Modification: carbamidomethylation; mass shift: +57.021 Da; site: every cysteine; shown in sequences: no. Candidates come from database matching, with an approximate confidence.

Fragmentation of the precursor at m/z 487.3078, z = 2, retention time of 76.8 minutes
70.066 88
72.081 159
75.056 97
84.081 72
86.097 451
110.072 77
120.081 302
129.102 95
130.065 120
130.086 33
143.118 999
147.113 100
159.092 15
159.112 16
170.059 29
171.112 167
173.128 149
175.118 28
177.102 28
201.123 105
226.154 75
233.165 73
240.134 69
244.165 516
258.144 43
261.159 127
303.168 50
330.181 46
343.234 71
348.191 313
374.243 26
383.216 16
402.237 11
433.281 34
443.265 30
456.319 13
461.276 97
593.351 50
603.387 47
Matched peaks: 147.113 y(1) +K | 244.165 y(2) +P | 343.234 y(3) +V | 456.319 y(4) +L | 603.387 y(5) +F | 171.112 b(2) +GI | 258.144 b(3) +S | 129.102 y(1)-H2O | 130.086 y(1)-NH3 | 226.154 y(2)-H2O | 240.134 b(3)-H2O | 143.118 a(2) | 173.128 internal-IS-CO | 201.123 internal-IS | 233.165 internal-LF-CO | 261.159 internal-LF | 330.181 internal-SLF-H2O | 348.191 internal-SLF | 374.243 internal-LFL | 461.276 internal-ISLF | 70.066 immonium P | 72.081 immonium V | 84.081 immonium K-NH3 | 86.097 immonium L/I | 120.081 immonium F
Top candidate: GISLFLVPK, 99%
Monoisotopic mass: 972.6008 Da
Bond coverage: 7 of 8
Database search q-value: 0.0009
Measured neutral mass: 972.601 Da

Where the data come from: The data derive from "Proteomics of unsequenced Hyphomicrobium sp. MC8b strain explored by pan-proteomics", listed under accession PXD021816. Sample: Hyphomicrobium sp. MC8b. Sample conditions: strain: MC8b; material: cells; medium: mineral minimal medium; time: exponential phase; genome: PRJEB40967. The proteins had been digested by trypsin. The data come from Q Exactive HF.